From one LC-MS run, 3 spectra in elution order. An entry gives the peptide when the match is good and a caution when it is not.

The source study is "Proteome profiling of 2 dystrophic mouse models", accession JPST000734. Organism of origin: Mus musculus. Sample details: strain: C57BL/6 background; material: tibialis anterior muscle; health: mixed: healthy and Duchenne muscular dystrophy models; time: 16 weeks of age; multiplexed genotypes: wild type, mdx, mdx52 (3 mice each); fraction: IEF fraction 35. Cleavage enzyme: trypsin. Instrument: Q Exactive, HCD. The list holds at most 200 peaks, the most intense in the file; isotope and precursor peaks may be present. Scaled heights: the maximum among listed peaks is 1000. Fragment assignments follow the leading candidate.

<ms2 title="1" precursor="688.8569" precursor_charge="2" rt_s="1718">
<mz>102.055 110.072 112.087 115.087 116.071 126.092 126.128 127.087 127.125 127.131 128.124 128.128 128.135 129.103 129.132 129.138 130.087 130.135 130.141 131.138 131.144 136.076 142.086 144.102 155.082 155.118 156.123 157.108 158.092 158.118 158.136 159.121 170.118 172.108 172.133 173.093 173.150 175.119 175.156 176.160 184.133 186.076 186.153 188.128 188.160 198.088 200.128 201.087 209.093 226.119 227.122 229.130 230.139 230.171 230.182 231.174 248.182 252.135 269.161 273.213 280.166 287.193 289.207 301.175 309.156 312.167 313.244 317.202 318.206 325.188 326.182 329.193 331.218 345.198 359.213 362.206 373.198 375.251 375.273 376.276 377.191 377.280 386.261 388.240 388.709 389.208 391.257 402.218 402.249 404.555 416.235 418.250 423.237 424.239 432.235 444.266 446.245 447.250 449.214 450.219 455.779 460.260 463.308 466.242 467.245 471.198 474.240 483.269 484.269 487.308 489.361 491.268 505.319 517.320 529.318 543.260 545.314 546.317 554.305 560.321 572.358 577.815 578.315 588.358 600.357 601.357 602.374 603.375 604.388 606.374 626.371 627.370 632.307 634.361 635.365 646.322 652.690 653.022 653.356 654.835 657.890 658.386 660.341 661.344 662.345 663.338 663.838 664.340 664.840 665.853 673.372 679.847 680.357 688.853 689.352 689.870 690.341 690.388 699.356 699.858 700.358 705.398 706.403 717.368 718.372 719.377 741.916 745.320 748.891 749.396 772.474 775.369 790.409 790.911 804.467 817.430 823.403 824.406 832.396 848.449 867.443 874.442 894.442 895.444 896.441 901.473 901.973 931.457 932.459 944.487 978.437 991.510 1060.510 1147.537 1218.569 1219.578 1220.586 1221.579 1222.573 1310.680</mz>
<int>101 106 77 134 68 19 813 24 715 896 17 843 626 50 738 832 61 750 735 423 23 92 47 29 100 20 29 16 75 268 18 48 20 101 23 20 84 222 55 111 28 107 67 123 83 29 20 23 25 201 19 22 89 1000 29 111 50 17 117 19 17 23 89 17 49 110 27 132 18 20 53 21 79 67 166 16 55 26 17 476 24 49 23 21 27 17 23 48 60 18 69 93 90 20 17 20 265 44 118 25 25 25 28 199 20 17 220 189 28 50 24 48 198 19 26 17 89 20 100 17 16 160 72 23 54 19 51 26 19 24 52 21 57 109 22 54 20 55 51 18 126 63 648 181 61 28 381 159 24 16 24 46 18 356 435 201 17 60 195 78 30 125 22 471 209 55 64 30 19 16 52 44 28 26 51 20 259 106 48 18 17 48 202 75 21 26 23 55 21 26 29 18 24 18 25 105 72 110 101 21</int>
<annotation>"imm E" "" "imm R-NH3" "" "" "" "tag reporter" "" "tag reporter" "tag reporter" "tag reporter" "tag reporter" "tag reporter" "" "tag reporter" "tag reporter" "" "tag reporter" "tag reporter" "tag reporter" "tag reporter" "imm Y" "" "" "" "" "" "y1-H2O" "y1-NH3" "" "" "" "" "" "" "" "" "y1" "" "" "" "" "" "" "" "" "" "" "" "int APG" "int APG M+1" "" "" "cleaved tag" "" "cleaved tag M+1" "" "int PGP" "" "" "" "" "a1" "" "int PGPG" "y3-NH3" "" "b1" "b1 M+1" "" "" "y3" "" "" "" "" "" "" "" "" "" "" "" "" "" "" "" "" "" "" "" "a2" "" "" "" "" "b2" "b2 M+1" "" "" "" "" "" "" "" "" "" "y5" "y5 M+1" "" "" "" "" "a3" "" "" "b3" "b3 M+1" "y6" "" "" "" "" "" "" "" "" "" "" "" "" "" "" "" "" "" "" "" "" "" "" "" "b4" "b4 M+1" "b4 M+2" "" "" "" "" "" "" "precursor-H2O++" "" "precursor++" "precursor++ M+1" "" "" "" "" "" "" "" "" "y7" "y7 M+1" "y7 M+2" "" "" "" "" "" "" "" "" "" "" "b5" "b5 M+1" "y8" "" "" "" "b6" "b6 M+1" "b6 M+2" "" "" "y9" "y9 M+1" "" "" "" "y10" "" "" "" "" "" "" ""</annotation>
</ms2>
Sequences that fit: {"[TMT6plex]-SEVDYAPGPGR": "near certain"}
Matched intensity: 62% | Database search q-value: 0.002 | Species: Mus musculus | Neutral mass: 1375.699 Da | Peptide ends: one end was not made by the enzyme | Order not fixed by the main ion series: P7-G8, P9-G10

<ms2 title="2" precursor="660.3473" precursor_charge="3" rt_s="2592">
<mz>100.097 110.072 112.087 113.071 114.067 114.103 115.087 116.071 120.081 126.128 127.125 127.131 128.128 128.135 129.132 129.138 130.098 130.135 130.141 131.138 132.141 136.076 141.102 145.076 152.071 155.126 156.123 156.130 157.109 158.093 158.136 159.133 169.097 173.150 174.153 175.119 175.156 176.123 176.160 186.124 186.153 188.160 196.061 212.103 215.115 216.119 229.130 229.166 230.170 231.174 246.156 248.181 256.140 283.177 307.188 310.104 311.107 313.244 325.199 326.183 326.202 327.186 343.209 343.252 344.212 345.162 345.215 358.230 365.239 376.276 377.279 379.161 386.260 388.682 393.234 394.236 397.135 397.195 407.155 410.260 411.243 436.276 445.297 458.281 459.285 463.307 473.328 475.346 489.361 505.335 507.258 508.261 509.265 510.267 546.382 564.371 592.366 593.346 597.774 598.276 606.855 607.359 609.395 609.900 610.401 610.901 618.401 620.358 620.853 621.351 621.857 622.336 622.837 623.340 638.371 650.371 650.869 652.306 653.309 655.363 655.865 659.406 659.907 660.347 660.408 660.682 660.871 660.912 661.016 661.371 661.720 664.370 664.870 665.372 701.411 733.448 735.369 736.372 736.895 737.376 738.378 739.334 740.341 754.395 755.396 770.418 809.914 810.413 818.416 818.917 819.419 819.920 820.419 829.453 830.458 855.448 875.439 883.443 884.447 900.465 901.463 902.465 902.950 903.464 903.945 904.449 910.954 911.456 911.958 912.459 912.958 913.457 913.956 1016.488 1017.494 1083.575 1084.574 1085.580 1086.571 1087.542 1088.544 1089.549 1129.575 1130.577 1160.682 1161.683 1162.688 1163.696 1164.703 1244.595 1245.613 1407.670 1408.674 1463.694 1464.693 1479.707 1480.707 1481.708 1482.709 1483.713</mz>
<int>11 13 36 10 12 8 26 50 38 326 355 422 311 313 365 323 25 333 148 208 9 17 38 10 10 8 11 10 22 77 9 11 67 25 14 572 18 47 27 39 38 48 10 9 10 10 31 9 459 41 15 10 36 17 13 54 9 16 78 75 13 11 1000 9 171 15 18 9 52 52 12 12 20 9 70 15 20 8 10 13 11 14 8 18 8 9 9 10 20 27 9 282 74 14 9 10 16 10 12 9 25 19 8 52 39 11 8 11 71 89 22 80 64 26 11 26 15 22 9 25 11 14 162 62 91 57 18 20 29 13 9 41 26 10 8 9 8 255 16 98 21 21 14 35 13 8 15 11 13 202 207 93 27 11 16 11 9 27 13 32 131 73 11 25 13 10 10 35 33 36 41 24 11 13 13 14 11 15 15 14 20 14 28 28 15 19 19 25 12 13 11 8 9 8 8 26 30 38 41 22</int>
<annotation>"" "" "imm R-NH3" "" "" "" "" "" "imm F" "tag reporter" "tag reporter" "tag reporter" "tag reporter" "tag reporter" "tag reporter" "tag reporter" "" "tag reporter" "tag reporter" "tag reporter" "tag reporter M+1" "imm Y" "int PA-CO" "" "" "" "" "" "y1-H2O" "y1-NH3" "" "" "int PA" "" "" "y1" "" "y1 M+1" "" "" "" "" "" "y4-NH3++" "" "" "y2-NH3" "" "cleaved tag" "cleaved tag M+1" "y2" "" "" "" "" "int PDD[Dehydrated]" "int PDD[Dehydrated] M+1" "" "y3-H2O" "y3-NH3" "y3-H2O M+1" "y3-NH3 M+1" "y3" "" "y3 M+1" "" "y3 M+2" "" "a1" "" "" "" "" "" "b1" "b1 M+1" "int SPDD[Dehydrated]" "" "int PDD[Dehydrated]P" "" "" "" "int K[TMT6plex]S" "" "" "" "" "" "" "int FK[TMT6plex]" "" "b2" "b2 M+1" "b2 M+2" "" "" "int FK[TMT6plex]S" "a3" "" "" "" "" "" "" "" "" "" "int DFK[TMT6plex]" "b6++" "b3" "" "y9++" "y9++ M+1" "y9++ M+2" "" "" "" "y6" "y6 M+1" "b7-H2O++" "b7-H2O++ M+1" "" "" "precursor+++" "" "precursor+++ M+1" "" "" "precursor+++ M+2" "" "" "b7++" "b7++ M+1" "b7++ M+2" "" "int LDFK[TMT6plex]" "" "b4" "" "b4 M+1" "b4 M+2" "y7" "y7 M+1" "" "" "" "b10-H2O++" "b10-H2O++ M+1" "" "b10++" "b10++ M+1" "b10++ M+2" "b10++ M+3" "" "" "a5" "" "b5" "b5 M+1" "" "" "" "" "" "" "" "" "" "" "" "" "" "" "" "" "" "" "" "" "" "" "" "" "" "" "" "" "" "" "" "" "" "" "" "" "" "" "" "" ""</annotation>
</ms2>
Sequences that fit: {"[TMT6plex]-YDLDFK[TMT6plex]SPDD[Dehydrated]PAR": "toss-up", "[TMT6plex]-YDLDFK[TMT6plex]SPD[Dehydrated]DPAR": "toss-up"}
The fragments leave the site open.
Species: Mus musculus | Neutral mass: 1978.020 Da

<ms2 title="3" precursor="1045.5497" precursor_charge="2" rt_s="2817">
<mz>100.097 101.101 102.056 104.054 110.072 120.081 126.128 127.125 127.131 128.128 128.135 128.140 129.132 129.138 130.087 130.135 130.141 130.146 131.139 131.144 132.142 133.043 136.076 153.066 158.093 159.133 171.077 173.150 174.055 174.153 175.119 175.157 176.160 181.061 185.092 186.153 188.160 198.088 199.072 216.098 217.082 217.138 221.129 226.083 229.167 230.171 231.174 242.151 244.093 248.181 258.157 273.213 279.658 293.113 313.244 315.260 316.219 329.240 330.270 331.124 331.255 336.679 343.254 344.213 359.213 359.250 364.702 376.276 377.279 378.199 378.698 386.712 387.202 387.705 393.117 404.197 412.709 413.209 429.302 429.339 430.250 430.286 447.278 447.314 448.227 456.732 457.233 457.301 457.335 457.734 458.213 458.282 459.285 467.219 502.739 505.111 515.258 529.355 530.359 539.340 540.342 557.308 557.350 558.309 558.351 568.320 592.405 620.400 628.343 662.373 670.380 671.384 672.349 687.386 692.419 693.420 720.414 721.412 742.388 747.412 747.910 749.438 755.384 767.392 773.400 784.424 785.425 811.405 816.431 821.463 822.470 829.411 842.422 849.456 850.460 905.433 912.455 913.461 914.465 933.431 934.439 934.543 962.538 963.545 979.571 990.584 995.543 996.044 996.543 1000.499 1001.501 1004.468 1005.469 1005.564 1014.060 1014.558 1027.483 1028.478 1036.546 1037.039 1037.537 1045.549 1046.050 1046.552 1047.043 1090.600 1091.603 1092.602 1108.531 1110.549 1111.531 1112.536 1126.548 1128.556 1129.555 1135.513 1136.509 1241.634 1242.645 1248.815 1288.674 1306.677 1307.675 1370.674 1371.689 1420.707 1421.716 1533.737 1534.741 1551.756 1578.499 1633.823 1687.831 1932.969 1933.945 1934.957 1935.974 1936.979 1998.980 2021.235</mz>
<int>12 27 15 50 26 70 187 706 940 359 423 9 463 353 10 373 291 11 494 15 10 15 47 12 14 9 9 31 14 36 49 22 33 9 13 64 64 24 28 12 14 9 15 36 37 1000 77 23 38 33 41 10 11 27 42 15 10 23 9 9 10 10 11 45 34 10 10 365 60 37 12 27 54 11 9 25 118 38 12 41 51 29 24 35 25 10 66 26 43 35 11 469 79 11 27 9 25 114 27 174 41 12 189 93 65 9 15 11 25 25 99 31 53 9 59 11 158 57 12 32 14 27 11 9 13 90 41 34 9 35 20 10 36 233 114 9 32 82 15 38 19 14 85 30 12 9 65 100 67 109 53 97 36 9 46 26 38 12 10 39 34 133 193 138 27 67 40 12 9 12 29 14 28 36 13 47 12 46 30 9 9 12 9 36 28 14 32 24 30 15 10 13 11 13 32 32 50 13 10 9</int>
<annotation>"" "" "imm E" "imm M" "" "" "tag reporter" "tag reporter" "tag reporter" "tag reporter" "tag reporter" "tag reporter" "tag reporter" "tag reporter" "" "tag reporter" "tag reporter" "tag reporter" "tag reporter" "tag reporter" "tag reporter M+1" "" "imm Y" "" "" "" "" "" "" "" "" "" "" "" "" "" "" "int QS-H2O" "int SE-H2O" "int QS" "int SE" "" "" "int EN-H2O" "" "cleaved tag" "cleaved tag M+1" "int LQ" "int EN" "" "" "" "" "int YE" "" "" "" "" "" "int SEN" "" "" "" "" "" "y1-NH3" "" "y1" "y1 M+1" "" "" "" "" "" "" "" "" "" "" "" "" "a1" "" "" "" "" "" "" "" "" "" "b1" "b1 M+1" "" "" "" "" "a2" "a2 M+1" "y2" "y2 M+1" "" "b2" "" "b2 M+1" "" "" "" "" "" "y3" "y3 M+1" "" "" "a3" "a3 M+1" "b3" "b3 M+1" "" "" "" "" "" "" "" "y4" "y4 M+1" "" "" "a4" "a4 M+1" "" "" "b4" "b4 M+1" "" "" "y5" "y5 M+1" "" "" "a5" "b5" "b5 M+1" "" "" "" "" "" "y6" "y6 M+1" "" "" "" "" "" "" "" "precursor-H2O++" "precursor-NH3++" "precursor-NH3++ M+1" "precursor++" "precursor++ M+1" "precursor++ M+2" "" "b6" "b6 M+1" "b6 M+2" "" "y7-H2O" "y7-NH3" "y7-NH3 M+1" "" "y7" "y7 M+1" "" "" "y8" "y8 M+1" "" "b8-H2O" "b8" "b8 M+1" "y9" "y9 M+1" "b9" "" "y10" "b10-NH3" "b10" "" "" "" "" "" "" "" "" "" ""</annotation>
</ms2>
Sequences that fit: {"[TMT6plex]-K[Succinyl]VYELQSENMYK[TMT6plex]": "very likely"}
Matched intensity: 76% | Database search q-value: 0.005 | Species: Mus musculus | Neutral mass: 2089.085 Da | Order not fixed by the main ion series: none